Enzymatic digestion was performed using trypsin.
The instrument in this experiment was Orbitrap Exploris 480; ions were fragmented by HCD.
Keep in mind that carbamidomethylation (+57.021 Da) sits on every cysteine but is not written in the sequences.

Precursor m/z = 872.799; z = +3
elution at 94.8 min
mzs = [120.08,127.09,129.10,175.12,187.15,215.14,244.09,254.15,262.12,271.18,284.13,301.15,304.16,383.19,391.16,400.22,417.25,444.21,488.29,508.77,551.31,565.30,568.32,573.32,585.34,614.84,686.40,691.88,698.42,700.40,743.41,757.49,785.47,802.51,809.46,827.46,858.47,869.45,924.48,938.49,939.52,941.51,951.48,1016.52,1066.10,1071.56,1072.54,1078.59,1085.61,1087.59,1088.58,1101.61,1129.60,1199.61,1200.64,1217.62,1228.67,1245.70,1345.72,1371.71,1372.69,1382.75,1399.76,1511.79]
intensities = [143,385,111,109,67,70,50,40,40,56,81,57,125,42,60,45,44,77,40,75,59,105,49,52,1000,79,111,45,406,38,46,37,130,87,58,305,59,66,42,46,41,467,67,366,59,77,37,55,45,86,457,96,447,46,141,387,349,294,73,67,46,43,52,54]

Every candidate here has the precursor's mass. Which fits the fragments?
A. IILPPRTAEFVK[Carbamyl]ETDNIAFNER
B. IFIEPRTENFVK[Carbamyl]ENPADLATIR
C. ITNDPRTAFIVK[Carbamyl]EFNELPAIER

The answer is C, ITNDPRTAFIVK[Carbamyl]EFNELPAIER. Matched b and y ion counts: 2 for A, 1 for B and 20 for C.

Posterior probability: 90%
Annotated peaks: 175.12 = y1+ +R; 304.16 = y2+ +E; 417.25 = y3+ +I; 488.29 = y4+ +A; 585.34 = y5+ +P; 698.42 = y6+ +L; 827.46 = y7+ +E; 941.51 = y8+ +N; 1088.58 = y9+ +F; 1217.62 = y10+ +E; 215.14 = b2+ +IT; 444.21 = b4+ +ND; 869.45 = b8+; 1016.52 = b9+ +F; 508.77 = b9++; 1129.60 = b10+ +I; 565.30 = b10++; 1228.67 = b11+ +V; 614.84 = b11++; 700.40 = b12++ +K[Carbamyl]; 400.22 = y3-NH3+; 568.32 = y5-NH3+; 809.46 = y7-H2O+; 924.48 = y8-NH3+; 1071.56 = y9-NH3+; 1199.61 = y10-H2O+; 1078.59 = y18-NH3++; 1382.75 = b12-NH3+; 691.88 = b12-NH3++; 1511.79 = b13-NH3+; 951.48 = b16-NH3++; 187.15 = a2+; 1101.61 = a10+; 244.09 = int(NE); 262.12 = int(FN); 271.18 = int(VK[Carbamyl]); 301.15 = int(K[Carbamyl]E); 391.16 = int(EFN); 573.32 = int(PRTAF); 686.40 = int(PRTAFI); 120.08 = immonium F